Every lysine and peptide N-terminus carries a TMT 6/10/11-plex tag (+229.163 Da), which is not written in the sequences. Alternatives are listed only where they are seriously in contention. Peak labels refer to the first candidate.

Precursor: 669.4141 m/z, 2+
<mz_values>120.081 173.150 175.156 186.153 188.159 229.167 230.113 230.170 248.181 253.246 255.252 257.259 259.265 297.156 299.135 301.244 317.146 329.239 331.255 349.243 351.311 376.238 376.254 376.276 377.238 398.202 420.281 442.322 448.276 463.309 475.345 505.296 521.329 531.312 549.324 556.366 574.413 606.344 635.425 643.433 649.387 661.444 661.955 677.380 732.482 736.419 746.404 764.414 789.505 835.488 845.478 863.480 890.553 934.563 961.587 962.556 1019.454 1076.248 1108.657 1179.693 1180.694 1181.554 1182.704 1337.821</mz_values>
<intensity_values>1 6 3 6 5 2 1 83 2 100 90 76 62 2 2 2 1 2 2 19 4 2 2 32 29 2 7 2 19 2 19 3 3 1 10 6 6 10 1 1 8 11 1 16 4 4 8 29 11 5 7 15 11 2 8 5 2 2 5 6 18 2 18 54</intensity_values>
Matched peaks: F immonium at 120.081; internal-ATG at 230.113; intact tag at 230.170; internal-TGAS at 317.146; a1+ at 349.243; y1+ at 376.276; b1+ at 377.238; a2+ at 420.281; b2+ at 448.276; y2+ at 475.345; a3+ at 521.329; b3-H2O+ at 531.312; b3+ at 549.324; y3+ at 574.413; b4+ at 606.344; y4-H2O+ at 643.433; a5+ at 649.387; y4+ at 661.444; b5+ at 677.380; y5+ at 732.482; a6+ at 736.419; b6-H2O+ at 746.404; b6+ at 764.414; y6+ at 789.505; a7+ at 835.488; b7-H2O+ at 845.478; b7+ at 863.480; y7+ at 890.553; y8+ at 961.587; b8+ at 962.556; p+ at 1337.821
Assignment: FATGASVVK
Assignment confidence: secure, 99%
PTMs: only the fixed ones
Elemental formula: C56[13C]8H106N12[15N]2O16
Matched intensity: 50%
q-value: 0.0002
Source protein: Translation machinery-associated protein 22 (KIW84_013891, A0A9D5BLD0)
Organism: Pisum sativum

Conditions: The sample was sourced from Lathyrus oleraceus subsp. oleraceus. Sample details: material: seed protein isolate. Proteolytic enzyme: trypsin. Instrument used: Q Exactive.